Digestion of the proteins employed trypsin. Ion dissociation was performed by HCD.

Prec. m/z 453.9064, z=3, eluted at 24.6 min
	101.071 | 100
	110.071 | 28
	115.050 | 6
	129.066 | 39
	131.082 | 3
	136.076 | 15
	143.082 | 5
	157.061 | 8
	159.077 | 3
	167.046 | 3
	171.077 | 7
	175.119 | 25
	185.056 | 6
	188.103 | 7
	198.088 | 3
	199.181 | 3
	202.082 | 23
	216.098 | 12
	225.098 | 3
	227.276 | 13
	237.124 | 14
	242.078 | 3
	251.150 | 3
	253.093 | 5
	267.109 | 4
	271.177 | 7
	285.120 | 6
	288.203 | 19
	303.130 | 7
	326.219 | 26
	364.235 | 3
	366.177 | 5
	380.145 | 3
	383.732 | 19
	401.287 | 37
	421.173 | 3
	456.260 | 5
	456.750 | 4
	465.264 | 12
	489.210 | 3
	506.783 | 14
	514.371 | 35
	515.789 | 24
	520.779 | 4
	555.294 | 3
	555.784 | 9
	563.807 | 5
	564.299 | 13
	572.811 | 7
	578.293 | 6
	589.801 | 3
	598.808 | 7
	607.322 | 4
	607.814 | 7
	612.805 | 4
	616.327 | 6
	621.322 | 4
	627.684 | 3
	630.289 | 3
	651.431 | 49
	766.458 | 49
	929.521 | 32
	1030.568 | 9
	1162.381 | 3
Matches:
1. GASNTYDHLIIR [almost certain]
PTMs: none | Matched intensity: 84% | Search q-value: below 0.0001 | Neutral mass: 1358.697 Da | Residues whose order the peaks leave open: G1-A2
Labelled peaks: 101.071 a2; 110.071 H immonium; 129.066 b2; 131.082 internal AS-28; 136.076 Y immonium; 159.077 internal AS; 175.119 y1; 188.103 a3; 198.088 b3-18; 202.082 internal SN; 216.098 b3; 225.098 internal DH-28; 251.150 internal HL; 253.093 internal DH; 271.177 y2-17; 285.120 internal SNT-18; 288.203 y2; 303.130 internal SNT; 326.219 y5^2+; 364.235 internal HLI; 366.177 internal DHL; 380.145 internal TYD; 383.732 y6^2+; 401.287 y3; 456.260 y7-18^2+; 456.750 y7-17^2+; 465.264 y7^2+; 506.783 y8-18^2+; 514.371 y4; 515.789 y8^2+; 563.807 y9-18^2+; 564.299 y9-17^2+; 572.811 y9^2+; 607.322 y10-18^2+; 607.814 y10-17^2+; 616.327 y10^2+; 651.431 y5; 766.458 y6; 929.521 y7; 1030.568 y8